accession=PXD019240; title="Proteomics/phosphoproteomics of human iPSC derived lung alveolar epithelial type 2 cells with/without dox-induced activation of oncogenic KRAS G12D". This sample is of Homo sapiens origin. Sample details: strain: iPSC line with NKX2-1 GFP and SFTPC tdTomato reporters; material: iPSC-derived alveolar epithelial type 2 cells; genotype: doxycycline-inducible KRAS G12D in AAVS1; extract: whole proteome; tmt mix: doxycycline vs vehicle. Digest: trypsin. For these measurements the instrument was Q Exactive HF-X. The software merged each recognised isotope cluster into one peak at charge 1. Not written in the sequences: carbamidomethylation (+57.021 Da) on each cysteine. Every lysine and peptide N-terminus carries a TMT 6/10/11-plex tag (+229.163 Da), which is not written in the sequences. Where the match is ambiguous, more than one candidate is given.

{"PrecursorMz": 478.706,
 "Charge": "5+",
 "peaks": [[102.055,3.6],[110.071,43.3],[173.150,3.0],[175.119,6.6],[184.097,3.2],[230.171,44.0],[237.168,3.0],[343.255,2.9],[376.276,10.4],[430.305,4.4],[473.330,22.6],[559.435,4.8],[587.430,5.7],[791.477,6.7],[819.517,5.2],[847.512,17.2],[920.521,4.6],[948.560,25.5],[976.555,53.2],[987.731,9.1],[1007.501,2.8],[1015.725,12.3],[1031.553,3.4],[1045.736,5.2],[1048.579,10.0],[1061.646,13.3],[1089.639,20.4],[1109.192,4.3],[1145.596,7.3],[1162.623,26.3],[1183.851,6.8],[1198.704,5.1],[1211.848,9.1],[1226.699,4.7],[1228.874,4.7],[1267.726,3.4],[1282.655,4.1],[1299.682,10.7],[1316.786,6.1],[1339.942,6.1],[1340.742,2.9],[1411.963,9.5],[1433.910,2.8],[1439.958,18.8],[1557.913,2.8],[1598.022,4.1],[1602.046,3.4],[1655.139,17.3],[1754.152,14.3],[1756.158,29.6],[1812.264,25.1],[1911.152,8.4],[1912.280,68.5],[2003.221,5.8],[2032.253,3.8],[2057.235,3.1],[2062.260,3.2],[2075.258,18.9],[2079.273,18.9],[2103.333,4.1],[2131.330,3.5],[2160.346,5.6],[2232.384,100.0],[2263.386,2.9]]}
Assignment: KEKPEEEVKK (prob. 0.90)
Modifications: only the fixed ones; Formula: C94[13C]20H194N19[15N]5O29; Share of listed intensity explained: 10%; Bond coverage: 4 of 9; Stretches of unproven order: E2-K3, P4-E7, V8-K9
Annotation:
m/z 102.06: Imm-E
m/z 230.17: whole tag
m/z 376.28: y1
m/z 559.44: a1
m/z 587.43: b1
m/z 1045.74: a3
m/z 1316.79: y7
m/z 1557.91: b7